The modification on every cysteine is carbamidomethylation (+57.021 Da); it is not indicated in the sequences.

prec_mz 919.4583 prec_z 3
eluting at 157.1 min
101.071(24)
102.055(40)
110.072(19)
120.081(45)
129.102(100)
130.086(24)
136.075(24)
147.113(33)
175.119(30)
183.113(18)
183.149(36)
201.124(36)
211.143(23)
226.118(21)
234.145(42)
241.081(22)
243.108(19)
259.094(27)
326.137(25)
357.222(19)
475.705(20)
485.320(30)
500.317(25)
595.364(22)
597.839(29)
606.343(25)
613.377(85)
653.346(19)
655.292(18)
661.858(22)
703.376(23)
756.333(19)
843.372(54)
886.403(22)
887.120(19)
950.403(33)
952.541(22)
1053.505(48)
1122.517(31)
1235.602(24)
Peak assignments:
147.113 → y1
234.145 → y2
655.292 → y5
756.333 → y6
843.372 → y7
1053.505 → y9
357.222 → b3
485.320 → b4
613.377 → b5
952.541 → b8
597.839 → b10++
661.858 → b11++
129.102 → y1-H2O
130.086 → y1-NH3
1122.517 → y10-H3PO4
1235.602 → y11-H3PO4
595.364 → b5-H2O
653.346 → b11-NH3++
703.376 → b12-H2O++
183.113 → int. SL-H2O
183.149 → int. PL-CO
201.124 → int. SL
211.143 → int. PL
226.118 → int. QP
241.081 → int. EE-H2O
243.108 → int. QN
259.094 → int. EE
101.071 → imm. Q
102.055 → imm. E
136.075 → imm. Y
ID: RSLKQPLEQNQTIS(ph)PLSTYEESK
Estimated probability: 85%
Other candidates: RSLKQPLEQNQT(ph)ISPLSTYEESK 10%
Same sequence; the site is what is uncertain.
Modifications: phosphorylation on S14
Calculated mass: 2755.3430 Da
Error: +3.7 ppm
Intensity explained: 78%
Bonds covered: 12 of 22
Protein: Zinc finger protein 148 (ZNF148, Q9UQR1)
Observed mass: 2755.353 Da

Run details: Taxonomy: Homo sapiens. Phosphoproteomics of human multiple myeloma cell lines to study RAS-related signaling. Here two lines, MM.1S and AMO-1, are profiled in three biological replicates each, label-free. Recorded for this sample: health: multiple myeloma; strain: AMO-1; extract: phosphopeptide enrichment (Fe3+-IMAC). Proteolysis was carried out with trypsin. Spectra from Q Exactive Plus, fragmentation method HCD.